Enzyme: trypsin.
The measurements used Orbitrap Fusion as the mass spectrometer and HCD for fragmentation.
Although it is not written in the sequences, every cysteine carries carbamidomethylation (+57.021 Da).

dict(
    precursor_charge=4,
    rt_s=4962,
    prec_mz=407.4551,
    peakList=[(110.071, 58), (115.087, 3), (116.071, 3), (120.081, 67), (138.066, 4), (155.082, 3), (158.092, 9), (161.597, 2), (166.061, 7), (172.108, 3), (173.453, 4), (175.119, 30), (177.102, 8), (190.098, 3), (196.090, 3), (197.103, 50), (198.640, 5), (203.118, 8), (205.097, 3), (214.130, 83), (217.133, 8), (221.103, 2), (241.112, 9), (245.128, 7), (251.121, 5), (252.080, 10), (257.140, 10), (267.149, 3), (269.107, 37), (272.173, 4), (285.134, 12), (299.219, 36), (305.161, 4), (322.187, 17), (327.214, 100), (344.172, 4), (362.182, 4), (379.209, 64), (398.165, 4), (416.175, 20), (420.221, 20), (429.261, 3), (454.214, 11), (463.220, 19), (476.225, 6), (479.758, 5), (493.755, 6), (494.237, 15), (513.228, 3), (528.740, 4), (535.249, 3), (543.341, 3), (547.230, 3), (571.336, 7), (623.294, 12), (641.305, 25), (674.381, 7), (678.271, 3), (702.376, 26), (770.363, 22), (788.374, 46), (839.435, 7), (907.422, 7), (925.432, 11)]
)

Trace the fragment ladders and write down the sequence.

The 4+ precursor ion, m/z 407.4551, has neutral mass 1625.791 Da.

In the y series, reading runs from the C-terminus and begins at water plus a proton (19.018):
y1 175.119: +156.101 = R
y2 322.187: +147.068 = F
y3 379.209: +57.022 = G
y4 494.237: +115.028 = D
y5 641.305: +147.068 = F
y6 788.374: +147.069 = F
y7 925.432: +137.058 = H
Whole peptide (MH+) minus the last y ion: 701.37 = a gap, not read here

b ions, from the N-terminus, starting at a proton (1.007):
b2 214.130: +213.123 = a gap that may be G + R, or N + V (this step gives no order)
b3 327.214: +113.084 = L/I
b5 571.336: +244.122 = a gap that may be F + P, or L/I + M (this step gives no order)
b6 702.376: +131.040 = M
b7 839.435: +137.059 = H

Reading, N- to C-terminus: {213.123}L{244.122}MHFFDGFR (unresolved stretches are given as masses). Read L as L or I.

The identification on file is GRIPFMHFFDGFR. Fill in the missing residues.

GR accounts for the 213.123 gap (calc. 213.123).
PF accounts for the 244.122 gap (calc. 244.121).
Whole peptide: calculated 1625.793 Da, measured 1625.791.

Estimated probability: 0.99
Assignments: b3 (327.214) | b2 (214.130) | immonium F (120.081) | y3 (379.209) | immonium H (110.071) | b2-NH3 (197.103) | y6 (788.374) | internal MH (269.107) | a3 (299.219) | y1 (175.119) | b6 (702.376) | y5 (641.305) | y6-H2O (770.363) | internal FMH (416.175) | b7^2 (420.221) | y7^2 (463.220) | y2 (322.187) | y4 (494.237) | y5-H2O (623.294) | internal HF (285.134) | y7 (925.432) | y7-H2O^2 (454.214) | internal HF-CO (257.140) | internal MH-CO (241.112) | y1-NH3 (158.092) | internal PF-CO (217.133) | internal GF-CO (177.102) | internal PF (245.128) | a6 (674.381) | b7 (839.435) | b5 (571.336) | y7-H2O (907.422) | b8^2 (493.755) | y4-H2O (476.225) | y2-NH3 (305.161) | y8^2 (528.740) | y3-NH3 (362.182) | internal HFFD (547.230) | a5 (543.341) | internal GF (205.097) | internal PFMH (513.228) | y2^2 (161.597)